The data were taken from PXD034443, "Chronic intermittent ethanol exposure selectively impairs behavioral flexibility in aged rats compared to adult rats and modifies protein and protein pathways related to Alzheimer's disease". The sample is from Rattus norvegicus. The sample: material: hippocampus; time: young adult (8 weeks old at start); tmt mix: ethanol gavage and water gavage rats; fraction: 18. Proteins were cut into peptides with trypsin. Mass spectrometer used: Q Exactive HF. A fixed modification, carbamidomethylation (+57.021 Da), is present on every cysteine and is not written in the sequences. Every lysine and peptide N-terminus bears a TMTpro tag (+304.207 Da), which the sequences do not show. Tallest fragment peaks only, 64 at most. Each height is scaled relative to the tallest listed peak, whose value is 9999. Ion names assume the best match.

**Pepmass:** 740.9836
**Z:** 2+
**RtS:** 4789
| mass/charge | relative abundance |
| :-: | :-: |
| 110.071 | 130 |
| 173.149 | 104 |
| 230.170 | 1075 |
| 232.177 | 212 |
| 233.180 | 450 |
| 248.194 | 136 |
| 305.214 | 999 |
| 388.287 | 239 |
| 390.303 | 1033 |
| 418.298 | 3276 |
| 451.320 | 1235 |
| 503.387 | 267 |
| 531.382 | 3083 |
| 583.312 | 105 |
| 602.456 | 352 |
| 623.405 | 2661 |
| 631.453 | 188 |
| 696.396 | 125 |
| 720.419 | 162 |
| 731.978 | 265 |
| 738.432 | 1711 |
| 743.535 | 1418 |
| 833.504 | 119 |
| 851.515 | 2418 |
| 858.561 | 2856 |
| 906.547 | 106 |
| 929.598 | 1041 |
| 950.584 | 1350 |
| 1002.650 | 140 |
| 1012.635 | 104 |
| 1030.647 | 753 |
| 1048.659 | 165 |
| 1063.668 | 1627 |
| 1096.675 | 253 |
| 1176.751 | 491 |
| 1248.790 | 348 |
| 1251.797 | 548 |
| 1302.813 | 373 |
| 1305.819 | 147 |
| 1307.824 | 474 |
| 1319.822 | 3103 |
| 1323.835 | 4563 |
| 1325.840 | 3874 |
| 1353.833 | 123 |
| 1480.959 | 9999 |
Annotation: y1 (451.320), y3 (623.405), y4 (738.432), y5 (851.515), y6 (950.584), y7 (1063.668), b1 (418.298), b2 (531.382), b4 (743.535), b5 (858.561), b6 (929.598), b7 (1030.647), y4-H2O (720.419), y5-H2O (833.504), b7-H2O (1012.635), a1 (390.303), a2 (503.387), a3 (602.456), a7 (1002.650), precursor-H2O^2 (731.978), precursor (1480.959), cleaved tag (305.214)
Proposed peptide: LLVLDATK
Probability correct: 99%
Mods: only the fixed ones; Formula: C56[13C]14H123N11[15N]4O18; Precursor error: +0.3 ppm; Matched intensity: 68%; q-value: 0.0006; Species: Rattus norvegicus; Order taken from the database: none